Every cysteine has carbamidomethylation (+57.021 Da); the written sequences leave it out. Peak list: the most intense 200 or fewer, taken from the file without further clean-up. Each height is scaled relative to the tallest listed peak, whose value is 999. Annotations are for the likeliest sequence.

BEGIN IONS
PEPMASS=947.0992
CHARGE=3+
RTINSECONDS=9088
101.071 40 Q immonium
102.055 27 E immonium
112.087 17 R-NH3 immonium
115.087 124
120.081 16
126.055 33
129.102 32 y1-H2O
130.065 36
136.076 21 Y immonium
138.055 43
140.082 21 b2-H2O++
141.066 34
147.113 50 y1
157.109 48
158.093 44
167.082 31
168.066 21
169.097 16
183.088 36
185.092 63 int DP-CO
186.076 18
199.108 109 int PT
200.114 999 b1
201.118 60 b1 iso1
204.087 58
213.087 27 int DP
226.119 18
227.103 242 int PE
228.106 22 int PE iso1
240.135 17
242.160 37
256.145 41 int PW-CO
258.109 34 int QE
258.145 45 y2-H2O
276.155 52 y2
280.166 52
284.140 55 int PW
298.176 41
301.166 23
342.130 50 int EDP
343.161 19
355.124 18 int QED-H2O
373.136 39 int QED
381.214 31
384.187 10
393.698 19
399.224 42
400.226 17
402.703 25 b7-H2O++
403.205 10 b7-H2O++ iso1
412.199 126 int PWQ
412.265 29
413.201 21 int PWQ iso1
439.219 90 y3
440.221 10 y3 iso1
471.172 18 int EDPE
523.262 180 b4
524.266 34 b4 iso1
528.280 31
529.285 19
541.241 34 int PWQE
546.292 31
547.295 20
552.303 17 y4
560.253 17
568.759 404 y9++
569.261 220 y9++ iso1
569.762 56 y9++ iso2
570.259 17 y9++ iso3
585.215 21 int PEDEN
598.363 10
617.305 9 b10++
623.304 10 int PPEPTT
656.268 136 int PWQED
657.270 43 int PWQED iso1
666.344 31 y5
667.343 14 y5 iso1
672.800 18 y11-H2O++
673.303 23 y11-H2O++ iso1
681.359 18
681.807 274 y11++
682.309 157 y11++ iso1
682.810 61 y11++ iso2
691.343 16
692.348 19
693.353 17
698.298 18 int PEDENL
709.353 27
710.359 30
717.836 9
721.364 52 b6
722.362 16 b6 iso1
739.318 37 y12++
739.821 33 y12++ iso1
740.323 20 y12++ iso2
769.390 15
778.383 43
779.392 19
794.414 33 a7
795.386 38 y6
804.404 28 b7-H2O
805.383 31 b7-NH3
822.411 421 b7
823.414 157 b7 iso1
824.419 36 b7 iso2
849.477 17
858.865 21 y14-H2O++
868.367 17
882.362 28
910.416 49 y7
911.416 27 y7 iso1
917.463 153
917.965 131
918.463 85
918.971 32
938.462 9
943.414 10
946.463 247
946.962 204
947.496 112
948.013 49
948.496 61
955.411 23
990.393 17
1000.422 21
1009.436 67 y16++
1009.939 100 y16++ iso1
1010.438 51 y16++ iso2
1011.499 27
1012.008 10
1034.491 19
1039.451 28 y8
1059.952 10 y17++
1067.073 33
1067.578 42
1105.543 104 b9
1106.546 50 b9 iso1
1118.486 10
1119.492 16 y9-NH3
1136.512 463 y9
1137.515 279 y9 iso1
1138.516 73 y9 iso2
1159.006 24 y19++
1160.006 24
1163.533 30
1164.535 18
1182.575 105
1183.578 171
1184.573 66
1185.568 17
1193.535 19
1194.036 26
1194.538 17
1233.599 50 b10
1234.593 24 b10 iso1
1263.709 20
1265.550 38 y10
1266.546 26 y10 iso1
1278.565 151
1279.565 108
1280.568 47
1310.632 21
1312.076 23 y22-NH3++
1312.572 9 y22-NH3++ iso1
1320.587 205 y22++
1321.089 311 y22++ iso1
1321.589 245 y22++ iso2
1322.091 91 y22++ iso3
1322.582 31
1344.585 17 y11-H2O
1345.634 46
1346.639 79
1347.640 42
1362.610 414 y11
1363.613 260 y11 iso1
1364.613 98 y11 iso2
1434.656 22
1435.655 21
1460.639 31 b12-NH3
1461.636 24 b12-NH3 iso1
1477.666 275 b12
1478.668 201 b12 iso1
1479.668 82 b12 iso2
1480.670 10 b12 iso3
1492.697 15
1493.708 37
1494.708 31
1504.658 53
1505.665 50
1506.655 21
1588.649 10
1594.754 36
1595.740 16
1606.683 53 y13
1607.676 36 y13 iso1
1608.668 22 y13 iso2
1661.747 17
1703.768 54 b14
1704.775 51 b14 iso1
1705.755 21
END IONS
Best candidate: (carb)-RPPEPTTPWQEDPEPEDENLYEK
Conf.: very strong, 99%
Theoretical neutral mass: 2838.2620 Da
Error: +4.8 ppm
Share of listed intensity explained: 69%
Cleavages seen: 18 of 22
Neutral mass: 2838.276 Da

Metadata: Sample: Homo sapiens. Conditions of this sample: material: cells; strain: 143B.TK- and its rho0 derivative (mixed); method: SILAC labelling, Q Exactive; silac mix: rho0 cells versus parental 143B.TK- cells. Protein digestion was performed with trypsin. Fragmented by HCD.